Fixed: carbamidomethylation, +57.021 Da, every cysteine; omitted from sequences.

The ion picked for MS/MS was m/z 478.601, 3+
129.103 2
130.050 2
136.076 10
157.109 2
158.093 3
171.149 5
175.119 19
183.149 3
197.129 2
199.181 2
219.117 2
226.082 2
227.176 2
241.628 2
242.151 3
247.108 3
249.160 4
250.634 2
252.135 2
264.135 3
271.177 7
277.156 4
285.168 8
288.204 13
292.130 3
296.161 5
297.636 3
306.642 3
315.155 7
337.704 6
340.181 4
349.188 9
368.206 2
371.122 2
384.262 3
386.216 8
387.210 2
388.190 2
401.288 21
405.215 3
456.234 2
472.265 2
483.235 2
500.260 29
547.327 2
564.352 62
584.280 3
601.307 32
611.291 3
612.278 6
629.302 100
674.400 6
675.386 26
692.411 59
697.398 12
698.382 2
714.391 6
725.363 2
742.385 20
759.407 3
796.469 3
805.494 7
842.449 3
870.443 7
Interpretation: RQTNQ(+0.98)LQYLLR
P(correct): 0.95
Runners-up: none in contention
PTMs: deamidation on Q5
Formula: C62H104N20O19
Calculated mass: 1432.7787 Da
Share of listed intensity explained: 85%
Cleavages seen: 9 of 10
Protein match: Bromodomain-containing protein 4 (BRD4, O60885)
Residues: 58-68
Precursor neutral mass: 1432.781 Da
Residues the ladder does not order: R1-Q2
Assigned peaks:
129.103 2 ?
130.050 2 ?
136.076 10 Imm-Y
157.109 2 y1-H2O
158.093 3 y1-NH3
171.149 5 ?
175.119 19 y1
183.149 3 ?
197.129 2 ?
199.181 2 internal LL-CO
219.117 2 ?
226.082 2 ?
227.176 2 internal LL
241.628 2 b4-H2O 2+
242.151 3 internal LQ
247.108 3 ?
249.160 4 internal YL-CO
250.634 2 b4 2+
252.135 2 ?
264.135 3 internal QY-CO
271.177 7 y2-NH3
277.156 4 internal YL
285.168 8 b2
288.204 13 y2
292.130 3 internal QY
296.161 5 ?
297.636 3 ?
306.642 3 b5-NH3 2+
315.155 7 b5 2+
337.704 6 ?
340.181 4 ?
349.188 9 ?
368.206 2 b3-H2O
371.122 2 ?
384.262 3 y3-NH3
386.216 8 b3
387.210 2 ?
388.190 2 ?
401.288 21 y3
405.215 3 internal LQY
456.234 2 ?
472.265 2 a4
483.235 2 b4-NH3
500.260 29 b4
547.327 2 y4-NH3
564.352 62 y4
584.280 3 ?
601.307 32 a5
611.291 3 b5-H2O
612.278 6 b5-NH3
629.302 100 b5
674.400 6 ?
675.386 26 y5-NH3
692.411 59 y5
697.398 12 ?
698.382 2 ?
714.391 6 a6
725.363 2 b6-NH3
742.385 20 b6
759.407 3 ?
796.469 3 ?
805.494 7 y6
842.449 3 a7
870.443 7 b7

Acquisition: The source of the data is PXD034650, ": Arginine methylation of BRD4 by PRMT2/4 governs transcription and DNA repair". Species sampled: Homo sapiens. Recorded for this sample: strain: HEK293T; material: Myc-BRD4 immunoprecipitate gel band; genotype: overexpression of Myc-BRD4. Cleavage enzyme: trypsin. Which instrument and fragmentation? Orbitrap Fusion Lumos and HCD.